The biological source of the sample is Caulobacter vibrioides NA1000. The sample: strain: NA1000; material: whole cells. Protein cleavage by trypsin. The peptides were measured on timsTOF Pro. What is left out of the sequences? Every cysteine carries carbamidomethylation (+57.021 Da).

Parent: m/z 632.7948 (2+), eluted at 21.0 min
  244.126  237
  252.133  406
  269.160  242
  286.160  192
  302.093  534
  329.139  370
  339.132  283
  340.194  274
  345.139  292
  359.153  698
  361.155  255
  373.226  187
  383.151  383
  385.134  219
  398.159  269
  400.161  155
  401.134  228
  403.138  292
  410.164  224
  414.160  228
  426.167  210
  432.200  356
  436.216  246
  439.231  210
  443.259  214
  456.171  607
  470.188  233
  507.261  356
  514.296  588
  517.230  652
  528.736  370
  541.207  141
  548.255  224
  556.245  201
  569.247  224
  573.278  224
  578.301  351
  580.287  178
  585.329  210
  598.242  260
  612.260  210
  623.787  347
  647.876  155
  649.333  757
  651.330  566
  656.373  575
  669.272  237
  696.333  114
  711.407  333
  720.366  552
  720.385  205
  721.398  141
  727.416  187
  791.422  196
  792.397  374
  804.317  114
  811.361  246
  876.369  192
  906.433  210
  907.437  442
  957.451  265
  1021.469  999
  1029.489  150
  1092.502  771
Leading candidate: TAADDAAAAAM[Oxidation]AAK (almost certain, 99%)
Modifications: oxidation on M11
Molecular formula: C50H85N15O21S
Matched intensity: 44%
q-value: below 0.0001
Protein: Uncharacterized protein (CCNA_01581, A0A0H3C8B7)
Protein positions: 46-59
Precursor neutral mass: 1263.575 Da
Order not fixed by the main ion series: T1-A2, M11-K14
Peak labels:
  244.126 b3
  359.153 b4
  361.155 internal AAAM[Oxidation]
  436.216 y4
  443.259 y5-CH4SO
  456.171 b5-H2O
  507.261 y5
  514.296 y6-CH4SO
  573.278 y13-H2O^2+
  578.301 y6
  598.242 b7-H2O
  623.787 parent-H2O^2+
  649.333 y7
  656.373 y8-CH4SO
  669.272 b8-H2O
  720.366 y8
  791.422 y9
  811.361 b10-H2O
  906.433 y10
  1021.469 y11
  1092.502 y12